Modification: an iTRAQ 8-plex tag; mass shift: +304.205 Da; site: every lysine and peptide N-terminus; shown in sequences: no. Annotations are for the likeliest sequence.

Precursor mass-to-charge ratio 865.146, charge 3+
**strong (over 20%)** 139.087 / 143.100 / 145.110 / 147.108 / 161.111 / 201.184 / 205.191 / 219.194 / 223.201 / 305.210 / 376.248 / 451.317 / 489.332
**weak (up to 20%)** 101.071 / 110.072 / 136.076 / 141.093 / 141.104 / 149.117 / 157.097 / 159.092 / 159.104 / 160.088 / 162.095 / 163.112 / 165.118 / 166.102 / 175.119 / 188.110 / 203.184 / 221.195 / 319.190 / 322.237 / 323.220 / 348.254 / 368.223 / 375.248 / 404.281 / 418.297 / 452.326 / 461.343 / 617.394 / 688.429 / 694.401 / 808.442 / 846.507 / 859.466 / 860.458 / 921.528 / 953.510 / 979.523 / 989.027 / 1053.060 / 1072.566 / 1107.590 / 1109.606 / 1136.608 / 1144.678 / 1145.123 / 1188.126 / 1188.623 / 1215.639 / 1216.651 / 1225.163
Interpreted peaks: y1 (451.317), y3 (694.401), y4 (808.442), y5 (921.528), y7 (1107.590), y14++ (953.510), y15++ (989.027), y16++ (1053.060), y17++ (1109.606), b1 (376.248), b2 (489.332), b3 (617.394), b4 (688.429), b6 (846.507), b9 (1144.678), a1 (348.254), a2 (461.343), precursor-NH3+++ (859.466), imm. Q (101.071), imm. W (159.092), tag ion (305.210)
Proposed sequence: ALQASALNAWRGELNNEK - 0.99
PTMs: only the fixed ones
Bonds covered: 11 of 17
From protein: Fructose-bisphosphate aldolase (A0A3Q1ERN4)
Position in protein: 305-322
Organism: Acanthochromis polyacanthus
Observed mass: 2592.416 Da

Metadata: Sampled organism(s): Acanthochromis polyacanthus. Conditions of this sample: material: whole brain; time: juvenile, 5 weeks old; extract: protein, tryptic peptides, SCX fractionated; mixed channels: control and elevated CO2 (short-term, long-term, inter-generational) for sensitive and tolerant parental phenotypes. The digesting enzyme was trypsin. Measured on Q Exactive HF.